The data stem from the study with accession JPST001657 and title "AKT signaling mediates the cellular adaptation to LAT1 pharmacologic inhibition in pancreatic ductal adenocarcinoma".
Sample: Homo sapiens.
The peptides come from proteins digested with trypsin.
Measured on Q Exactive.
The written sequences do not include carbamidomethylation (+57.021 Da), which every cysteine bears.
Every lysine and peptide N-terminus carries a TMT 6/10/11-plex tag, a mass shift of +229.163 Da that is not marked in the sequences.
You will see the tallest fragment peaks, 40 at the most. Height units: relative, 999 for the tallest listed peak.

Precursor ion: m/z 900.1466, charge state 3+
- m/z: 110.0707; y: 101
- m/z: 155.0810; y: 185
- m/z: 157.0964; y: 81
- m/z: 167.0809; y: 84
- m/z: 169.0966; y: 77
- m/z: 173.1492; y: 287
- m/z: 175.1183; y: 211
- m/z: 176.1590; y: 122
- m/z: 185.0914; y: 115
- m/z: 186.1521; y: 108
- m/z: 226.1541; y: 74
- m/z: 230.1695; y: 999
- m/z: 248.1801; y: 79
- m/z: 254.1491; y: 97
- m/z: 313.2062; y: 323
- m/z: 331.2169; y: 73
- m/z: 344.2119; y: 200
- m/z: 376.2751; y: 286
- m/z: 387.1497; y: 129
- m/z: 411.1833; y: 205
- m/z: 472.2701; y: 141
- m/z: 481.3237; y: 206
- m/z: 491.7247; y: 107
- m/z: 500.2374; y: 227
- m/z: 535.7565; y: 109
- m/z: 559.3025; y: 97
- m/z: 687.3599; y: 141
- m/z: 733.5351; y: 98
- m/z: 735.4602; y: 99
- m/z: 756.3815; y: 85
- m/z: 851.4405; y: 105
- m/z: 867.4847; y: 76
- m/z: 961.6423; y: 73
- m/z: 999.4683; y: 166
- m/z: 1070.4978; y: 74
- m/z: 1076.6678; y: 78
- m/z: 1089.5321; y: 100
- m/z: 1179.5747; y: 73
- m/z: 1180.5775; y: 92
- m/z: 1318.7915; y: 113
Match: NQSQS[Phospho]QDALVLEDVEKK
Assignment confidence: very strong, 99%
Modifications: phosphorylation on S5; Molecular formula: C104[13C]12H196N26[15N]3O41P; Precursor error: -0.6 ppm; Share of listed intensity explained: 46%; Backbone bonds with an ion: 9 of 16; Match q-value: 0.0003
Fragment annotation:
tag ion: 230.1695
b(1): 344.2119
y(1): 376.2751
b(2): 472.2701
y(4) 2+: 481.3237
b(3): 559.3025
b(4): 687.3599
y(2): 733.5351
b(5)-H3PO4: 756.3815
precursor-H3PO4 3+: 867.4847
y(4): 961.6423
b(7)-H3PO4: 999.4683
b(8)-H3PO4: 1070.4978
y(5): 1076.6678
y(7): 1318.7915